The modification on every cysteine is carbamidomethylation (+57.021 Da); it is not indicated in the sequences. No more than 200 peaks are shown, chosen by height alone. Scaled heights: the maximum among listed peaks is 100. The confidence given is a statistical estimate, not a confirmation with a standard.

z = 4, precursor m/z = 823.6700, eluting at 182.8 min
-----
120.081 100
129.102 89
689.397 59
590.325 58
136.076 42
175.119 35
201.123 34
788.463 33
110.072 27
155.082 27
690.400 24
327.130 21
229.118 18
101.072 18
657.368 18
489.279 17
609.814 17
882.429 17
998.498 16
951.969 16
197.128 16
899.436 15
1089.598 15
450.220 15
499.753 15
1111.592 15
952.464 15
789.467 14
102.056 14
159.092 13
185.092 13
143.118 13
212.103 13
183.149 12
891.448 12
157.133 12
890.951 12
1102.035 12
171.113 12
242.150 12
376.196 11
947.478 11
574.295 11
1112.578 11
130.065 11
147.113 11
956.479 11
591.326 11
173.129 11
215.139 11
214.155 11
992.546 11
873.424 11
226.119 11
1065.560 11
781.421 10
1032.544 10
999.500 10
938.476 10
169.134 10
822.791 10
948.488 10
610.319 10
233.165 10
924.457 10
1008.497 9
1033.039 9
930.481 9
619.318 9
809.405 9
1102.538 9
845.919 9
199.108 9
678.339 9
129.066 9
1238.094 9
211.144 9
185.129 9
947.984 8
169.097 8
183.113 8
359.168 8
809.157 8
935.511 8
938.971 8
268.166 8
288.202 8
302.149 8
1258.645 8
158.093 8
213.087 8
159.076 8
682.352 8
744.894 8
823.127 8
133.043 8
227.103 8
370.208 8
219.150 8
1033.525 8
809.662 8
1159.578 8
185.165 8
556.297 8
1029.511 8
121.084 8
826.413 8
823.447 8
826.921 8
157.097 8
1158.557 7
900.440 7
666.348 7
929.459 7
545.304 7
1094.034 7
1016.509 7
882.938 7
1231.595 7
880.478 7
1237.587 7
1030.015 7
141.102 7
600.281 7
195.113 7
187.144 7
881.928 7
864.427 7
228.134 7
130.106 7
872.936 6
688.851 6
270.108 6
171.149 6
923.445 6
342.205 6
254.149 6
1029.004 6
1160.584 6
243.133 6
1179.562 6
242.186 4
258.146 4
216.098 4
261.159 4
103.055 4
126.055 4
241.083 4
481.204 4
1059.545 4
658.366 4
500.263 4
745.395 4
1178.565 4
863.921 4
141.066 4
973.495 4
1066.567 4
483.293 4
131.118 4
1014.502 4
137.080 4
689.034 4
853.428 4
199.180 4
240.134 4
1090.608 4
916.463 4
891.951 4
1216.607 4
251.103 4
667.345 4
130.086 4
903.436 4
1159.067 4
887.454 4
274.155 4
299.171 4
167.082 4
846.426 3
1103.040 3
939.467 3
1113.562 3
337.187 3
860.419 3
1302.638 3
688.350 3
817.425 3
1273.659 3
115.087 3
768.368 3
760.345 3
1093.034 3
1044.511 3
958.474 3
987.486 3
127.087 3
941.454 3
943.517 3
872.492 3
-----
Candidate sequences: {"DLYHRVDVIFCDKTIPN[Deamidated]DPGFVVTLSNR": "60%", "DLYHRVDVIFCDKTIPNDPGFVVTLSNR as its M+1 isotope": "40%"}
Protein match: Ubiquitin carboxyl-terminal hydrolase 7 (USP7, Q93009); Neutral mass: 3290.651 Da
Ion assignments for the first candidate: imm(H) = 110.07, imm(F) = 120.08, imm(F) M+1 = 121.08, internal PG-CO = 127.09, imm(C(cam)) = 133.04, imm(Y) = 136.08, imm(Y) M+1 = 137.08, internal PG = 155.08, y1-NH3 = 158.09, y1 = 175.12, internal IP-CO = 183.15, internal PN[Deamidated]-CO = 185.09, internal TI-CO = 187.14, internal TI-H2O = 197.13, a2 = 201.12, internal IP = 211.14, internal PN[Deamidated] = 213.09, internal TI = 215.14, b2 = 229.12, internal IF-CO = 233.17, internal IF = 261.16, internal DPG = 270.11, internal PGF = 302.15, y3-NH3 = 359.17, y3 = 376.20, b7++ = 450.22, y4 = 489.28, b8++ = 499.75, y10++ = 545.30, b9++ = 556.30, y5 = 590.33, y5 M+1 = 591.33, y6 = 689.40, y6 M+1 = 690.40, y7 = 788.46, y7 M+1 = 789.47, b14-H2O++ = 872.94, b14-NH3++ = 873.42, b14++ = 881.93, b7 = 899.44, b7 M+1 = 900.44, b15-H2O++ = 929.46, b15++ = 938.48, b15++ M+1 = 938.97, b15++ M+2 = 939.47, y9 = 992.55, b8 = 998.50, b8 M+1 = 999.50, y18-H2O++ = 1008.50, b17++ = 1044.51, y27+++ = 1059.55, y10 = 1089.60, y10 M+1 = 1090.61, b18-H2O++ = 1093.03, b18++ = 1102.04, b18++ M+1 = 1102.54, b18++ M+2 = 1103.04, b9 = 1111.59, b10 = 1258.65, y12-NH3 = 1302.64

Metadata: Origin (species): Homo sapiens. Conditions of this sample: material: peripheral blood mononuclear cells; treatment: inflammatory stimulation plus dexamethasone; extract: nuclear proteins; method: Q Exactive LC-MS/MS. enzyme=trypsin. Frag. method: HCD.